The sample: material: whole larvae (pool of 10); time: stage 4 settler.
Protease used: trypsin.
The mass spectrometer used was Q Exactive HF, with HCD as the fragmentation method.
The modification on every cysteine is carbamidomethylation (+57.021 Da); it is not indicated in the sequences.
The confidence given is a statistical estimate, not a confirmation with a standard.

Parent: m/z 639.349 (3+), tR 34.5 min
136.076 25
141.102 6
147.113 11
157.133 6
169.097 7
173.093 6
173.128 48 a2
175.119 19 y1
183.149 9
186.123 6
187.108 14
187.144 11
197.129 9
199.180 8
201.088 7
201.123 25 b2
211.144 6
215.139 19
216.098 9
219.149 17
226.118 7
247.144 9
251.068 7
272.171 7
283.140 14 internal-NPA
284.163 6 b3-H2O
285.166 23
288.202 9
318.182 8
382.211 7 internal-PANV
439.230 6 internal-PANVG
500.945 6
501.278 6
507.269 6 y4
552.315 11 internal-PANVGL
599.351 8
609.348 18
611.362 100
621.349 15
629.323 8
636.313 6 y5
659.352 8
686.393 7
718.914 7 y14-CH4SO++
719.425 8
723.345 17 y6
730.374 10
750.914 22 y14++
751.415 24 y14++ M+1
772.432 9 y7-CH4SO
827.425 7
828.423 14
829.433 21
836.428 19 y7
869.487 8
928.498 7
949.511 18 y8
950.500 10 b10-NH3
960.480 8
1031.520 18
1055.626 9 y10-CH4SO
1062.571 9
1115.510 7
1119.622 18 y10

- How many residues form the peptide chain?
  Residues: 18.

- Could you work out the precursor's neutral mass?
  1915.025 Da; that is (m/z − 1.00728) times 3.

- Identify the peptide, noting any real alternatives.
  SLTNPANVGLILSEGM(ox)KR
Reliability: 99%